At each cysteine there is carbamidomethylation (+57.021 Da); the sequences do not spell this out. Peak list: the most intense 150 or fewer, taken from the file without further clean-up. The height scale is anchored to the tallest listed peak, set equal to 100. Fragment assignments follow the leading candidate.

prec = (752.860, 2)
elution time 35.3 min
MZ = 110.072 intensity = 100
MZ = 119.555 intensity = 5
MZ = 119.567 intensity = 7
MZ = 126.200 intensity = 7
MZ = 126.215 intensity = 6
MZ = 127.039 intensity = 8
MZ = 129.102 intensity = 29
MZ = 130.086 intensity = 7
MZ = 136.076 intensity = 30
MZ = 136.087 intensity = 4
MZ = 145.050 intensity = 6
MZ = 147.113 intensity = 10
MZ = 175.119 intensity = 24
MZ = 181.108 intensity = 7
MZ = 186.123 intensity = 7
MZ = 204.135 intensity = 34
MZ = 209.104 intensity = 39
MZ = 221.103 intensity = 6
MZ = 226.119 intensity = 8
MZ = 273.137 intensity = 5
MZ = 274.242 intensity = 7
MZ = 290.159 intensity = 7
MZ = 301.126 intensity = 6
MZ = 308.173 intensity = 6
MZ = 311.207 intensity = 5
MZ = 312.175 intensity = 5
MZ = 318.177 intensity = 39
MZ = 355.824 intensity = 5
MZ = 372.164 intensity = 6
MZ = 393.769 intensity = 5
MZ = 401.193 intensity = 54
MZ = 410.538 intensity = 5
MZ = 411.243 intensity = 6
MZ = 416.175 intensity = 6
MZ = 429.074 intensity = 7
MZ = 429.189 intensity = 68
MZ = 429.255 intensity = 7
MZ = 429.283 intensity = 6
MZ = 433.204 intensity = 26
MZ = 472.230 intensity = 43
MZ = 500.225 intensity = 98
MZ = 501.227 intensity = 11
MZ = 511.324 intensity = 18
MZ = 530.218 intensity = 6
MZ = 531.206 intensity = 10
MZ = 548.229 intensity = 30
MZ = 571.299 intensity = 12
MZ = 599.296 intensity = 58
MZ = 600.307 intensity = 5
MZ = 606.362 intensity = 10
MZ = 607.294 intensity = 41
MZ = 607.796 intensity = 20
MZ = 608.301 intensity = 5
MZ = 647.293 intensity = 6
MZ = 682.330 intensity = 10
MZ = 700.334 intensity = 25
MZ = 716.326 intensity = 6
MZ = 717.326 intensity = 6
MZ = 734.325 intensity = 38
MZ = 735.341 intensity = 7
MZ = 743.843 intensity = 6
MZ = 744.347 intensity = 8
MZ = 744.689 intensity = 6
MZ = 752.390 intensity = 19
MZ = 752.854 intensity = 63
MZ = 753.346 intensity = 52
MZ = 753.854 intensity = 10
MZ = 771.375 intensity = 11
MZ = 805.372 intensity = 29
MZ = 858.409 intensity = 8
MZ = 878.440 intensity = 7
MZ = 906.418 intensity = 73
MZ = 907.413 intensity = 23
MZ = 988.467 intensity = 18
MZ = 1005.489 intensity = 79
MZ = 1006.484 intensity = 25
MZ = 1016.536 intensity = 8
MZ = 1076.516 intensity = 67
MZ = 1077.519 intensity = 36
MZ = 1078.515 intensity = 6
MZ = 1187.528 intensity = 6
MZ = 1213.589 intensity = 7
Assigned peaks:
- 147.113: y1 +K
- 204.135: y2 +G
- 318.177: y3 +N
- 433.204: y4 +D
- 548.229: y5 +D
- 647.293: y6 +V
- 734.325: y7 +S
- 805.372: y8 +A
- 906.418: y9 +T
- 1005.489: y10 +V
- 1076.516: y11 +A
- 1213.589: y12 +H
- 607.294: y12++
- 717.326: y14++ +GY
- 429.189: b4
- 500.225: b5 +A
- 599.296: b6 +V
- 700.334: b7 +T
- 771.375: b8 +A
- 858.409: b9 +S
- 1187.528: b12 +VDD
- 129.102: y1-H2O
- 130.086: y1-NH3
- 186.123: y2-H2O
- 416.175: y4-NH3
- 530.218: y5-H2O
- 531.206: y5-NH3
- 716.326: y7-H2O
- 988.467: y10-NH3
- 682.330: b7-H2O
- 401.193: a4
- 472.230: a5
- 571.299: a6
- 743.843: p-H2O++
- 744.347: p-NH3++
- 752.854: p++
- 181.108: int. HA-CO
- 209.104: int. HA
- 308.173: int. HAV
- 372.164: int. YHA
- 110.072: Imm-H
- 136.076: Imm-Y
- 501.227: b5 isotope
- 607.796: y12++ isotope
- 608.301: y12++ 2nd isotope
- 1006.484: y10 isotope
- 1077.519: y11 isotope
- 1078.515: y11 2nd isotope
Top hit: AGYHAVTASVDDNGK, 90%
Formula: C63H97N19O24
Share of listed intensity explained: 81%
Residues whose order the peaks leave open: G2-Y3

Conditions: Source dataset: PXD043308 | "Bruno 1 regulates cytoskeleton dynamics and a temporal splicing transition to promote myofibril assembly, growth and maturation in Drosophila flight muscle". Sample origin: Drosophila melanogaster. The proteins had been digested by trypsin. The fragmentation method was HCD, and the measurements were made on Q Exactive HF.